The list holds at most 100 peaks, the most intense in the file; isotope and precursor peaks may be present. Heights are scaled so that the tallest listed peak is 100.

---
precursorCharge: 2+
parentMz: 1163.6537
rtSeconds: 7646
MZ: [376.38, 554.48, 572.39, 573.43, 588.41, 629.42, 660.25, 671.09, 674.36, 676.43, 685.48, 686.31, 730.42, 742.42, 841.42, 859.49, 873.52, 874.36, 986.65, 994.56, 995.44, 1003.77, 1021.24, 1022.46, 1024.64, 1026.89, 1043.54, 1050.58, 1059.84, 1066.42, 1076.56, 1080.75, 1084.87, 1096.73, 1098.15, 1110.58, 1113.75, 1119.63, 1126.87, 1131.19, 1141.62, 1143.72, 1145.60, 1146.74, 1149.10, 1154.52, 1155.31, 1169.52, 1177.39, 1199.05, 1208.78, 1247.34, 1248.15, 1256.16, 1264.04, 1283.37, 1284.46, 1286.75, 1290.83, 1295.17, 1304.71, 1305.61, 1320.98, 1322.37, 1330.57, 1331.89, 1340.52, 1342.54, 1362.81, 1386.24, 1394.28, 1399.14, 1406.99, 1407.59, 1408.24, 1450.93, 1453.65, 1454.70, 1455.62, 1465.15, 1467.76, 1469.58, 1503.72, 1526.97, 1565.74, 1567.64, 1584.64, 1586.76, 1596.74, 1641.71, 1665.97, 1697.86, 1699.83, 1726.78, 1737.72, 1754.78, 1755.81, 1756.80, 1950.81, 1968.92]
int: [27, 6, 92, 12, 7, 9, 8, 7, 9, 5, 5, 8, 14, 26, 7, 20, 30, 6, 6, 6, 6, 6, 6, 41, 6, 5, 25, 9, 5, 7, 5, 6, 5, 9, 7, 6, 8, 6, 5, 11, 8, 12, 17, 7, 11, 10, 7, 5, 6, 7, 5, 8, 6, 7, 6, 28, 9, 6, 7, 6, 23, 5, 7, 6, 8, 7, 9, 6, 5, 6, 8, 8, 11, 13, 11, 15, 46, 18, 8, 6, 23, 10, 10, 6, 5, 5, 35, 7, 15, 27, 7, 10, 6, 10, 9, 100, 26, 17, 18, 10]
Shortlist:
  [TMT6plex]-QGTLTEYFNGLMGLPVK[TMT6plex], 99%
Chemical formula: C101[13C]8H174N22[15N]2O29S | Precursor mass error: +5.2 ppm | Share of listed intensity explained: 62% | Measured neutral mass: 2325.293 Da | Residues whose order the peaks leave open: G2-L4, P15-V16
Explained peaks: 1754.78 -> b14 | 572.39 -> y3 | 1453.65 -> b11 | 1022.46 -> b7 | 1584.64 -> b12 | 873.52 -> y6 | 1283.37 -> b9 | 1641.71 -> b13 | 376.38 -> y1 | 742.42 -> y5 | 1755.81 -> b14 isotope | 1043.54 -> y8 | 1467.76 -> y11 | 1304.71 -> y10 | 859.49 -> b6 | 1950.81 -> b16 | 1454.70 -> b11 isotope | 1596.74 -> y12 | 730.42 -> b5 | 573.43 -> y3 isotope | 1726.78 -> a14 | 1968.92 -> y16 | 1154.52 -> p-H2O++ | 1697.86 -> y13 | 629.42 -> b4 | 1737.72 -> b14-NH3 | 1340.52 -> b10 | 1284.46 -> b9 isotope | 1141.62 -> a8 | 841.42 -> b6-H2O | 874.36 -> y6 isotope | 994.56 -> a7 | 986.65 -> y7 | 1286.75 -> y10-H2O | 1567.64 -> b12-NH3 | 1305.61 -> y10 isotope | 685.48 -> y4 | 1169.52 -> b8

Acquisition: Origin (species): Mus musculus. Proteolytic enzyme: trypsin. Which instrument and fragmentation? LTQ Orbitrap Velos and CID. Fragment tolerance: 0.5 m/z.